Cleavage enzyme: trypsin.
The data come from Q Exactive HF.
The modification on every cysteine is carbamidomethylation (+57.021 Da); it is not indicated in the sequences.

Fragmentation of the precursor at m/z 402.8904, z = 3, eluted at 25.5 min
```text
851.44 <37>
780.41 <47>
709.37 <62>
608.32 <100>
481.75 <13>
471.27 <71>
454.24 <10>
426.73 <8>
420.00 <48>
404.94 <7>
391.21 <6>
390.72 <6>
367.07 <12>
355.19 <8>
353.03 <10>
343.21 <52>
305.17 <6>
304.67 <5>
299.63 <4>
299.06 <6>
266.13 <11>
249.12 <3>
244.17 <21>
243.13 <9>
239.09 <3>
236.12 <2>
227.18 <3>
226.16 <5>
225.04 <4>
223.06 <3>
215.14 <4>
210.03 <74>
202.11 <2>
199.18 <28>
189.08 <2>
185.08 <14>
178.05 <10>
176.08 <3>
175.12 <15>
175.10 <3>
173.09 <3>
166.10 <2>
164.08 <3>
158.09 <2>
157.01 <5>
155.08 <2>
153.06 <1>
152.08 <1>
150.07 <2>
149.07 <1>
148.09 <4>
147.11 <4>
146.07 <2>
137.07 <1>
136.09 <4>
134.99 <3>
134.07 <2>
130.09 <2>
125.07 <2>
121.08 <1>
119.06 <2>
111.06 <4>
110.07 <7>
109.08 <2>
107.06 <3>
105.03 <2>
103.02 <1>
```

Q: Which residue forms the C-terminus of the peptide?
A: The residue is arginine (R).

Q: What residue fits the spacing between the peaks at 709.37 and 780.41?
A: Peak-to-peak difference 71.04; matches alanine (A), residue mass 71.04.

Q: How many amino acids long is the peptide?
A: Residue count: 11.

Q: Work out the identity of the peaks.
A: y(1) at 175.12 | y(3) at 343.21 | y(4) at 471.27 | y(5) at 608.32 | y(5)++ at 304.67 | y(6) at 709.37 | y(6)++ at 355.19 | y(7) at 780.41 | y(8) at 851.44 | b(2) at 227.18 | y(1)-NH3 at 158.09 | y(4)-NH3 at 454.24 | y(9)-H2O++ at 481.75 | a(2) at 199.18 | internal AT-H2O at 155.08 | internal AT at 173.09 | internal LE-CO at 215.14 | internal LE at 243.13 | internal HQ at 266.13 | Imm-H at 110.07

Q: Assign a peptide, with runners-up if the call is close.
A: LLEAATHQPAR
How sure: 0.99

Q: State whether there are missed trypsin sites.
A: Zero missed sites.

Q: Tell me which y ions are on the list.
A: y1, y3, y4, y5, y6, y7 and y8.